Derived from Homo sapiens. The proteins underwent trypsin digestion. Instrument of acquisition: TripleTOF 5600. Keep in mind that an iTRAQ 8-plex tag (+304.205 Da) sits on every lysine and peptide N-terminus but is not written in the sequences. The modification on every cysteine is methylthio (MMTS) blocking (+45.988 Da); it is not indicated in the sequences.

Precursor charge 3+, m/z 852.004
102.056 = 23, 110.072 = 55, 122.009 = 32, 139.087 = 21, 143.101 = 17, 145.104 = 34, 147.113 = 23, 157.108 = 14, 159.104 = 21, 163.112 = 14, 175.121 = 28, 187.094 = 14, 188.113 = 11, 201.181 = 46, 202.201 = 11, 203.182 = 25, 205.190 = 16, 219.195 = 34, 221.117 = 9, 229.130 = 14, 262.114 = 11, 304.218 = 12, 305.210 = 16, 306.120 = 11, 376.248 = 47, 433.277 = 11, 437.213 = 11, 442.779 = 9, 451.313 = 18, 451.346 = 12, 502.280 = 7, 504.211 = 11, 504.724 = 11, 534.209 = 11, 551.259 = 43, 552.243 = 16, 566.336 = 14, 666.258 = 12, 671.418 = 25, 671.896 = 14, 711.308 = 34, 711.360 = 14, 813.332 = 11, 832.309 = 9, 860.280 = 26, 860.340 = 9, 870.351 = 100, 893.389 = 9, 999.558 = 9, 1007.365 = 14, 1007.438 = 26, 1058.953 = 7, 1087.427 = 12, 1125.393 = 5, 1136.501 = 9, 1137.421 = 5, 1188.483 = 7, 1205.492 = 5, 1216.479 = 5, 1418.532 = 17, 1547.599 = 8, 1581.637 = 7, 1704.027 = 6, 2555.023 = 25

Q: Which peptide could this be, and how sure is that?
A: AGCECLNESDEHGFDNCLR 99%

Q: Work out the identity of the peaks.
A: 102.056 is imm. E, 110.072 is imm. H, 157.108 is y1-18, 175.121 is y1, 305.210 is cleaved tag, 376.248 is b1, 433.277 is b2, 504.211 is y8^2, 534.209 is y4-17, 666.258 is y5, 711.308 is b4, 813.332 is y6, 870.351 is y7, 1007.438 is y8, 1087.427 is b7, 1125.393 is b17-17^2, 1188.483 is a8, 1216.479 is b8, 1418.532 is b10, 1547.599 is b11

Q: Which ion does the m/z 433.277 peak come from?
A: m/z 433.277 is b2: the first 2 residues (AG), charge 1+.

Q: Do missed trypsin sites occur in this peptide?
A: None were missed.